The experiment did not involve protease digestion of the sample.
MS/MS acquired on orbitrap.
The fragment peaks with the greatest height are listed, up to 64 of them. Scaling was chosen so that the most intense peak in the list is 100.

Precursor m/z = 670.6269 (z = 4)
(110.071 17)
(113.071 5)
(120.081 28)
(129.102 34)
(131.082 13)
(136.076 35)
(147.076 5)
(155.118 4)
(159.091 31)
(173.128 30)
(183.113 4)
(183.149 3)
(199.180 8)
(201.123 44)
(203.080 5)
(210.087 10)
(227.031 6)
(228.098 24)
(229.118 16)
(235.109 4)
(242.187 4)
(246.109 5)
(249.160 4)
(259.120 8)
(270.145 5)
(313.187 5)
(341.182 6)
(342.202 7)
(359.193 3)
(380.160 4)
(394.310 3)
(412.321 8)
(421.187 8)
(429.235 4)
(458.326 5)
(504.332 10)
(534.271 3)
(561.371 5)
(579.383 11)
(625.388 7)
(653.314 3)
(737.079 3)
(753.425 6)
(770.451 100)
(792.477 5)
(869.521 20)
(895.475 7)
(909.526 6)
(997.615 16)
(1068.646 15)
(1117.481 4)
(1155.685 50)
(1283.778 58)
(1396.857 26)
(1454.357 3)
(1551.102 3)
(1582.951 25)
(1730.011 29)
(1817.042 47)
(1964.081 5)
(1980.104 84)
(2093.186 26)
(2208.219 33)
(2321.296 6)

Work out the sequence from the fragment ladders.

The 4+ precursor ion, m/z 670.6269, has neutral mass 2678.478 Da.

Series: y; read from: C-terminus; start: water plus a proton (19.018):
y1 147.076: +128.058 = Q
y? 770.451: +623.375 = an unresolved gap
y? 869.521: +99.070 = V
y? 997.615: +128.094 = K
y? 1068.646: +71.031 = A
y? 1155.685: +87.039 = S
y? 1283.778: +128.093 = K
y? 1396.857: +113.079 = L/I
y? 1582.951: +186.094 = W
y? 1730.011: +147.060 = F
y? 1817.042: +87.031 = S
y? 1980.104: +163.062 = Y
y? 2093.186: +113.082 = L/I
y? 2208.219: +115.033 = D
y? 2321.296: +113.077 = L/I
Taking the last y ion from MH+ leaves 358.19 = an unresolved gap

b ladder, starting at 1.007 for a proton, read from the N-terminus:
b? 246.109: +245.102 = a gap (could be M + N, in either order)
b? 359.193: +113.084 = L/I

From these steps alone: <gap 245.102>LLDLYSFWLKSAKV<gap 623.375>Q. Leu and Ile weigh the same, so both are written L.

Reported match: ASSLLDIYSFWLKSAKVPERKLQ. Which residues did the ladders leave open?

ASS weighs 245.101, for the gap of 245.102.
PERKL weighs 623.375, for the gap of 623.375.
Peptide mass: 2678.480 Da (calculated).

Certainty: very high, 99%
Peaks accounted for: 770.451 -> y6; 1980.104 -> y16; 1283.778 -> y11; 1155.685 -> y10; 1817.042 -> y15; 201.123 -> int SL; 136.076 -> imm. Y; 2208.219 -> y18; 159.091 -> imm. W; 173.128 -> int SL-CO; 1730.011 -> y14; 120.081 -> imm. F; 2093.186 -> y17; 1396.857 -> y12; 1582.951 -> y13; 228.098 -> b3-H2O; 869.521 -> y7; 229.118 -> int LD; 997.615 -> y8; 1068.646 -> y9; 131.082 -> a2; 421.187 -> int SFW; 342.202 -> int LLD; 341.182 -> b4-H2O; 2321.296 -> y19; 753.425 -> y6-NH3; 147.076 -> y1; 246.109 -> b3; 429.235 -> int SLLD; 183.113 -> int SL-H2O; 235.109 -> int SF; 242.187 -> int LK; 534.271 -> int SFWL; 359.193 -> b4